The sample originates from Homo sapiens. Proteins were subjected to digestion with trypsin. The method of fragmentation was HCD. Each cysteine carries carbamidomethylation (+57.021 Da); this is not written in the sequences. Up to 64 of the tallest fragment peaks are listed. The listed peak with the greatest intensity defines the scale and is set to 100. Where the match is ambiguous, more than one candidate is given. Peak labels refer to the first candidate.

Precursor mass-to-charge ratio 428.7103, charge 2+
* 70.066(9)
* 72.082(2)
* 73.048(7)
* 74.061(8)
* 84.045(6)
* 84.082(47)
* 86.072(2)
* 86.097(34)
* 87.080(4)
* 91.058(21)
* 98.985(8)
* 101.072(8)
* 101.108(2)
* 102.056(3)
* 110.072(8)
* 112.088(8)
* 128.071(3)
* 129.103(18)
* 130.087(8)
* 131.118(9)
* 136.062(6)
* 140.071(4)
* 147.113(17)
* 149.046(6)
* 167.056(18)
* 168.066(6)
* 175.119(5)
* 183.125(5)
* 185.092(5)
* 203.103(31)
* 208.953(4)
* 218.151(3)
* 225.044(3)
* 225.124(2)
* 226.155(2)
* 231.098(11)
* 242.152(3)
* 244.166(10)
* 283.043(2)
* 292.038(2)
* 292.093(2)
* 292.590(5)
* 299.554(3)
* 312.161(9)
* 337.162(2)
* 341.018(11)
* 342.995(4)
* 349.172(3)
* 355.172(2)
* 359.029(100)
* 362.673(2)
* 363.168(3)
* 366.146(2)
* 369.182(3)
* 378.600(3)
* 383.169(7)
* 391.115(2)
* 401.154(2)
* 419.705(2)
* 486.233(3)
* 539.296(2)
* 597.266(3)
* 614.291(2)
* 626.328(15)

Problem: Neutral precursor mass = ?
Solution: 855.406 Da, calculated as (m/z − 1.00728) × 2.

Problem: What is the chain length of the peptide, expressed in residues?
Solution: Residues: 8.

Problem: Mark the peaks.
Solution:
- 147.113: y1
- 244.166: y2
- 539.296: y5
- 626.328: y6
- 231.098: b2
- 129.103: y1-H2O
- 130.087: y1-NH3
- 226.155: y2-H2O
- 369.182: y7-H2O(2+)
- 74.061: a1
- 203.103: a2
- 419.705: parent-H2O(2+)
- 383.169: internal SGTH
- 70.066: imm P
- 84.045: imm E-H2O
- 84.082: imm K-NH3
- 101.108: imm K
- 102.056: imm E
- 110.072: imm H

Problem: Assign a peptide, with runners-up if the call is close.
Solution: TESGTHPK [98%]

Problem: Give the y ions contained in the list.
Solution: y1, y2, y5 and y6.

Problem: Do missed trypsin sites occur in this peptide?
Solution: Missed cleavages: none.

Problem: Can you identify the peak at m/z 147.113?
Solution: Peak m/z 147.113 -> y1: the last residue (K), charge 1+.